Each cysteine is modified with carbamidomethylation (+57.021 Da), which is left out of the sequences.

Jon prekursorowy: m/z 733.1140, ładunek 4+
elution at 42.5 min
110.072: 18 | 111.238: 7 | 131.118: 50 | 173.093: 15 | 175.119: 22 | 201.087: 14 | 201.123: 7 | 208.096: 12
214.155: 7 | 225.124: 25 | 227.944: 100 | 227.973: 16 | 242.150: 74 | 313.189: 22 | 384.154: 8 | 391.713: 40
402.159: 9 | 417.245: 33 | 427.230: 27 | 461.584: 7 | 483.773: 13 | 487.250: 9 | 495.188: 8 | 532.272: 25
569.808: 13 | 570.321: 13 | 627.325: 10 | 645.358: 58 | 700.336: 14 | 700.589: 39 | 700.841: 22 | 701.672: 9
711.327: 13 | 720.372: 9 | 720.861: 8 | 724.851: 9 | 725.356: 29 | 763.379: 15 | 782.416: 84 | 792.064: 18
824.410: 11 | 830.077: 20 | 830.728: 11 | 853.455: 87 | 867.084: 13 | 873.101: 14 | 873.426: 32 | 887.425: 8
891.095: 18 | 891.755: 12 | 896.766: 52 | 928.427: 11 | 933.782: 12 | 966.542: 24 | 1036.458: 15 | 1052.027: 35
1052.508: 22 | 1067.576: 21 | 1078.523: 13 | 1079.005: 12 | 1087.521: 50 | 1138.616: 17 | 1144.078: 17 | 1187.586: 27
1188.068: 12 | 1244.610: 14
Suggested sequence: LQAENSLASYRQEADDATLAHLDLER
ID confidence: 99%
Could also be: none found
Modified residues: none | Elemental formula: C123H197N37O46 | Calculated mass: 2928.4213 Da | Mass error: +1.9 ppm | Share of listed intensity explained: 65% | Bonds covered: 18 of 25 | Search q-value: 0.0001 | Order not fixed by the main ion series: L1-Q2, S9-E13, A14-D15, L24-E25
Peak labels:
175.119  y1+
417.245  y3+
532.272  y4+
645.358  y5+
782.416  y6+
391.713  y6++
853.455  y7+
427.230  y7++
966.542  y8+
483.773  y8++
1067.576  y9+
1138.616  y10+
569.808  y10++
627.325  y11++
720.372  y13++
1052.027  y18++
701.672  y18+++
1087.521  y19++
725.356  y19+++
1144.078  y20++
1187.586  y21++
792.064  y21+++
1244.610  y22++
830.077  y22+++
873.101  y23+++
896.766  y24+++
242.150  b2+
313.189  b3+
1078.523  y19-H2O++
1079.005  y19-NH3++
225.124  b2-NH3+
214.155  a2+
173.093  internal-AT
201.087  internal-AE
201.123  internal-SL
402.159  internal-AENS
110.072  H immonium

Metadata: Species listed for the study: Mus musculus and Heterocephalus glaber. Digestion enzyme: trypsin. The fragmentation method was HCD, and the measurements were made on Orbitrap Exploris 480.